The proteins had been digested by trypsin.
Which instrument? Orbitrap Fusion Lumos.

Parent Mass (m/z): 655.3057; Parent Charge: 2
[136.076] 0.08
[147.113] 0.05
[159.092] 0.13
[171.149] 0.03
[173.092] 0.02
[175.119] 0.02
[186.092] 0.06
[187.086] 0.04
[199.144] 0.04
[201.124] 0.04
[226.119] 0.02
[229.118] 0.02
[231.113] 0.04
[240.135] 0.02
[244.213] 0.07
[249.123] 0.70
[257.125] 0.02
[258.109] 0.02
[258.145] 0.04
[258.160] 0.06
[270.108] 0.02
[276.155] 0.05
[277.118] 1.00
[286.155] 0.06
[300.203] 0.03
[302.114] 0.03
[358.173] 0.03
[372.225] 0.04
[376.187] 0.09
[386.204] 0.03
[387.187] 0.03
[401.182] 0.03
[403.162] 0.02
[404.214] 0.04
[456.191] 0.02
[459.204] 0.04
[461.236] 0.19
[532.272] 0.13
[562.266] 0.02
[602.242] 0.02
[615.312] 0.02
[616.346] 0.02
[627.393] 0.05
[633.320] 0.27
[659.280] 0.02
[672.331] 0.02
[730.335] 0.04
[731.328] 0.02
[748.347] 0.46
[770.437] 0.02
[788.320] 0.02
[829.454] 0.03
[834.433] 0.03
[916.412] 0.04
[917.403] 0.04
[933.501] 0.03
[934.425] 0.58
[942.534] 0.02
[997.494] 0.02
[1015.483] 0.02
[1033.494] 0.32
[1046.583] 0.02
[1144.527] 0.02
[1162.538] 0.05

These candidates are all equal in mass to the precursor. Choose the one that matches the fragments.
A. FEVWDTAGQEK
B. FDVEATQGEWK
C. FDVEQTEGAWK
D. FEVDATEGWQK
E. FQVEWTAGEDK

Answer: A
Counting the matched b and y ions gives 13 for A, 2 for B, 2 for C, 6 for D and 2 for E.

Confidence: very high
Fragment annotation: 147.113 y1, 159.092 immonium W, 173.092 internal TA, 201.124 internal EV-28, 229.118 internal EV, 249.123 a2, 257.125 internal AGQ, 258.109 internal QE, 258.145 y2-18, 258.160 internal VW-28, 276.155 y2, 277.118 b2, 286.155 internal VW, 302.114 internal WD, 358.173 b3-18, 376.187 b3, 386.204 y3-18, 387.187 y3-17, 401.182 internal VWD, 403.162 internal WDT, 404.214 y3, 459.204 y8-17^2, 461.236 y4, 532.272 y5, 562.266 b4, 615.312 y6-18, 633.320 y6, 659.280 b5-18, 730.335 y7-18, 731.328 y7-17, 748.347 y7, 916.412 y8-18, 917.403 y8-17, 934.425 y8, 1015.483 y9-18, 1033.494 y9, 1144.527 y10-18, 1162.538 y10